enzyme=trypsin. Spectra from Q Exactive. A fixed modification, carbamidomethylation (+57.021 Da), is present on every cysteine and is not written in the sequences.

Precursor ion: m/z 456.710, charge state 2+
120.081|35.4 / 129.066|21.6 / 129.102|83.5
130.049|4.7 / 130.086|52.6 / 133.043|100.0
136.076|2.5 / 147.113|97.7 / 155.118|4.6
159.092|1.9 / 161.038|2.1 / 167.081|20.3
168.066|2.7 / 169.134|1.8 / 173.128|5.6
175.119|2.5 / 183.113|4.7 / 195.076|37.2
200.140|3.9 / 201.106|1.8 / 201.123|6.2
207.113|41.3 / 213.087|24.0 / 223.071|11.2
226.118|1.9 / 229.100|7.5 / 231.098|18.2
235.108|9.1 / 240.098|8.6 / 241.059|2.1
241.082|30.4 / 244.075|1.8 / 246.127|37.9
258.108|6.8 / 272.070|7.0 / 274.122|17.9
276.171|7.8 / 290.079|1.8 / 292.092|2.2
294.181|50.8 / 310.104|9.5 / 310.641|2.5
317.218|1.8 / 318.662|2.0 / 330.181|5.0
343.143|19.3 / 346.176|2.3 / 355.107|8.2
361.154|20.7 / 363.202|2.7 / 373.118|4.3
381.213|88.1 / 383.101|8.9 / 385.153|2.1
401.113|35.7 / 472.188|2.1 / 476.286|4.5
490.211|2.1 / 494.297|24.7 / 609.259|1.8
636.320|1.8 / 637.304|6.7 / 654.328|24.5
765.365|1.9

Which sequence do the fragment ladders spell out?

Precursor m/z 456.710 at 2+ works out to 911.405 Da neutral mass.

y ladder (C-terminus first), start = water + proton (19.018):
y1 147.113: +128.095 = K
y2 294.181: +147.068 = F
y3 381.213: +87.032 = S
y4 494.297: +113.084 = L/I
y5 654.328: +160.031 = C(+57.02)
Last y ion to MH+: 258.08 = maybe E + E

What the steps support is (258.08 Da)CLSFK; they leave the rest open. L is written for L/I.

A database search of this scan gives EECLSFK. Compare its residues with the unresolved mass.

The gap of 258.08 is EE, calculated 258.085.
Total: 911.406 Da calculated, 911.405 Da from the precursor.

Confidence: 99%
Interpreted peaks:
m/z 133.043: Imm-C(cam)
m/z 147.113: y1
m/z 381.213: y3
m/z 129.102: y1-18
m/z 130.086: y1-17
m/z 294.181: y2
m/z 207.113: int SF-28
m/z 246.127: int CL-28
m/z 401.113: b3-18
m/z 120.081: Imm-F
m/z 241.082: b2-18
m/z 494.297: y4
m/z 654.328: y5
m/z 361.154: int CLS
m/z 343.143: int CLS-18
m/z 231.098: a2
m/z 274.122: int CL
m/z 235.108: int SF
m/z 276.171: y2-18
m/z 272.070: int EC-18
m/z 637.304: y5-17
m/z 201.123: int LS
m/z 173.128: int LS-28
m/z 183.113: int LS-18
m/z 476.286: y4-18
m/z 363.202: y3-18
m/z 318.662: y5-18^2
m/z 765.365: y6-18
m/z 636.320: y5-18
m/z 290.079: int EC